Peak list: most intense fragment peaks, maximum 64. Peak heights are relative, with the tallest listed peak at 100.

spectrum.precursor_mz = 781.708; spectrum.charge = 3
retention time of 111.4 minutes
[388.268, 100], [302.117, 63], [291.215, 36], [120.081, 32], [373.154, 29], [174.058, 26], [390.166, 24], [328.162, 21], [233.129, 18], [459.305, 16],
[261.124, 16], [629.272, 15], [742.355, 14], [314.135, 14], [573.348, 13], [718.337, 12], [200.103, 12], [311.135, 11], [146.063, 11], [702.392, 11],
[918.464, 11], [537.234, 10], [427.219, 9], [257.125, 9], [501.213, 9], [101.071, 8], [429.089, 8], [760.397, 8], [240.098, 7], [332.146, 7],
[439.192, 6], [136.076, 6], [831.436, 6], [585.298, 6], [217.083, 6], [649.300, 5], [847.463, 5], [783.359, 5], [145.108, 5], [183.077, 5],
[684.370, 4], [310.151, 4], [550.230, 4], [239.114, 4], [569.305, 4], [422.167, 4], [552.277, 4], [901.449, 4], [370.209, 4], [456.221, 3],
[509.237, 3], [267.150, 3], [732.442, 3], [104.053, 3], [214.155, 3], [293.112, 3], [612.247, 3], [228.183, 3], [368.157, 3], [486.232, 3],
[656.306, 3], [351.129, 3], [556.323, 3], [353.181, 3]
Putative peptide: [Acetyl]-MQAQQLPYEFFSEENAPK[iTRAQ4plex]
Certainty: 99%
Bonds covered: 13 of 17 | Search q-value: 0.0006
Ions assigned: y1 = 291.215; y2 = 388.268; y3 = 459.305; y4 = 573.348; y5 = 702.392; y6 = 831.436; y7 = 918.464; b1 = 174.058; b2 = 302.117; b3 = 373.154; b4 = 501.213; b5 = 629.272; b6 = 742.355; y4-17 = 556.323; b5-17 = 612.247; a1 = 146.063; internal-QA = 200.103; internal-SE = 217.083; internal-PY-28 = 233.129; internal-QQ = 257.125; internal-PY = 261.124; internal-YE = 293.112; internal-QAQ = 328.162; internal-QQL = 370.209; internal-PYE = 390.166; internal-QAQQ = 456.221; internal-PYEF = 537.234; imm(Q) = 101.071; imm(M) = 104.053; imm(F) = 120.081; imm(Y) = 136.076; whole tag = 145.108

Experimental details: The sample is from Homo sapiens. Recorded for this sample: strain: HCT116; material: cells; health: colorectal cancer; itraq mix: metastatic clone (116, 117) vs non-metastatic parent clone (114, 115). The protein sample was treated with trypsin for digestion. Data were collected on LTQ Orbitrap Velos.